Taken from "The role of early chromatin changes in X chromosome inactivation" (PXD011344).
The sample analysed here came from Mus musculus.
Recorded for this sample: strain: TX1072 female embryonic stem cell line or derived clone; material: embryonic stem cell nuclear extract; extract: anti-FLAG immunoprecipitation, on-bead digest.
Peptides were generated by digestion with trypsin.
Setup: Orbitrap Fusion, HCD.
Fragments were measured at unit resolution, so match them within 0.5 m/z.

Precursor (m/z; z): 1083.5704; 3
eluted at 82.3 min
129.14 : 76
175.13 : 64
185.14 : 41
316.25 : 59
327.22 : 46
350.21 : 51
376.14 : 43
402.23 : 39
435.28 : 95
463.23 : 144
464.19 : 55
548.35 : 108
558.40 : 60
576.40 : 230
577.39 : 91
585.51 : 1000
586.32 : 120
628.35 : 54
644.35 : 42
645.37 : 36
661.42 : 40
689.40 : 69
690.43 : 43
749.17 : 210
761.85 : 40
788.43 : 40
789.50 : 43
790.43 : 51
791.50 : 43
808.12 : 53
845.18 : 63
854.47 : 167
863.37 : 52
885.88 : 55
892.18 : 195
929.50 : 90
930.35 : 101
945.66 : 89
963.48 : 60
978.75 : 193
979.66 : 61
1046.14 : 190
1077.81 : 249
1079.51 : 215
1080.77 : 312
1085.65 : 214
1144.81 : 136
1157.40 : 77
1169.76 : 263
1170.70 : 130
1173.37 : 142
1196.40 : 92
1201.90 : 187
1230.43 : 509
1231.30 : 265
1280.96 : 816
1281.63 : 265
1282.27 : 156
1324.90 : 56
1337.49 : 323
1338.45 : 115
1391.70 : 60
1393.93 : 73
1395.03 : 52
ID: LSDFLITGGGKGSGFSLDVIDGPISQRENLR [0.99]
Chemical formula: C142H230N40O47
Calculated monoisotopic mass: 3247.6837 Da
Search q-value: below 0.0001
Neutral mass: 3247.689 Da
Fragment annotation:
y10^2: 585.51
y25^2: 1280.96
y24^2: 1230.43
y26^2: 1337.49
y20^2: 1080.77
b26^2: 1281.63
y10: 1169.76
precursor-H2O^3: 1077.81
b5: 576.40
y13^2: 749.17
y26^3: 892.18
y28^3: 978.75
y30^3: 1046.14
y23^2: 1201.90
b4: 463.23
y22^2: 1173.37
y21^2: 1144.81
y10 13C: 1170.70
a5: 548.35
a4: 435.28
b5 13C: 577.39
y27^2: 1393.93
b6: 689.40
y1: 175.13
b5-H2O: 558.40
b3: 316.25
b4 13C: 464.19
y15^2: 863.37
b7: 790.43
a6: 661.42
y3: 402.23